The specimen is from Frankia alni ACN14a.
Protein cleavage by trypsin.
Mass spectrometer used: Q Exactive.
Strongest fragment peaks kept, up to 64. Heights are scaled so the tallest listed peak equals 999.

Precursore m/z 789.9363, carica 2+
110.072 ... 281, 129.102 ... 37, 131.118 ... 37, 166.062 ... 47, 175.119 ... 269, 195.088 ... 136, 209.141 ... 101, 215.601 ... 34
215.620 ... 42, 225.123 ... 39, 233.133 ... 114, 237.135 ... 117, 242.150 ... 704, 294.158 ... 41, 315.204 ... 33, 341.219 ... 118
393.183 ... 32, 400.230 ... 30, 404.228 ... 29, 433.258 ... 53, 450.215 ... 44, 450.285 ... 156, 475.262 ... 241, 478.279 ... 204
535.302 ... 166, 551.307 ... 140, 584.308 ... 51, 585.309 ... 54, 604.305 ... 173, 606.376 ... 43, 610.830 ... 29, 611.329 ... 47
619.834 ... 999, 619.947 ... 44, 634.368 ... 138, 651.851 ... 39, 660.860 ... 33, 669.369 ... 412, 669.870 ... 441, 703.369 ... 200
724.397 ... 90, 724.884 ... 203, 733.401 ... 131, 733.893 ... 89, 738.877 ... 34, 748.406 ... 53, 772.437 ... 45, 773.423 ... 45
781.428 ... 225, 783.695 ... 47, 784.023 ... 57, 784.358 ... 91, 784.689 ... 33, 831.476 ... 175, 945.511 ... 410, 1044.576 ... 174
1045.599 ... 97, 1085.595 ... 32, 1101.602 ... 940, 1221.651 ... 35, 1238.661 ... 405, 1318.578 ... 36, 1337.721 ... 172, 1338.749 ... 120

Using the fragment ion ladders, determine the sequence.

Precursor (2+) at m/z 789.9363: neutral mass 1577.858 Da.

y ladder (C-terminus first), start = water + proton (19.018):
y1 175.119: +156.101 = R
y(n) 404.228: +229.109 = possibly Q + T (order not shown)
y(n) 475.262: +71.034 = A
y(n) 604.305: +129.043 = E
y(n) 703.369: +99.064 = V
y(n) 831.476: +128.107 = K
y(n) 945.511: +114.035 = N
y(n) 1044.576: +99.065 = V
y(n) 1101.602: +57.026 = G
y(n) 1238.661: +137.059 = H
y(n) 1337.721: +99.060 = V
Gap from the last y ion to MH+: 241.14 = possibly L/I + Q (order not shown)

Beginning at a proton (1.007), read the b ions from the N-terminus:
b2 242.150: +241.143 = possibly L/I + Q (order not shown)
b3 341.219: +99.069 = V
b4 478.279: +137.060 = H
b5 535.302: +57.023 = G
b6 634.368: +99.066 = V
b7 748.406: +114.038 = N

From these steps alone: [gap 241.143]VHGVNKVEA[gap 229.109]R.

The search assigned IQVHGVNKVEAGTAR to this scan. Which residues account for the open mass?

241.143 = IQ (calculated 241.143)
229.109 = GTA (calculated 229.106)
Calculated mass 1577.864 Da; observed 1577.858 Da.

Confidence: 0.99
Annotated peaks:
m/z 175.119: y1
m/z 404.228: y4
m/z 475.262: y5
m/z 604.305: y6
m/z 703.369: y7
m/z 831.476: y8
m/z 945.511: y9
m/z 1044.576: y10
m/z 1101.602: y11
m/z 551.307: y11 2+
m/z 1238.661: y12
m/z 619.834: y12 2+
m/z 1337.721: y13
m/z 669.369: y13 2+
m/z 733.401: y14 2+
m/z 242.150: b2
m/z 341.219: b3
m/z 478.279: b4
m/z 535.302: b5
m/z 634.368: b6
m/z 748.406: b7
m/z 610.830: y12-H2O 2+
m/z 611.329: y12-NH3 2+
m/z 660.860: y13-NH3 2+
m/z 724.397: y14-H2O 2+
m/z 724.884: y14-NH3 2+
m/z 225.123: b2-NH3
m/z 450.285: a4
m/z 606.376: a6
m/z 781.428: precursor-NH3 2+
m/z 195.088: HG internal
m/z 209.141: VH-CO internal
m/z 237.135: VH internal
m/z 294.158: VHG internal
m/z 110.072: imm H
m/z 669.870: y13 2+ iso1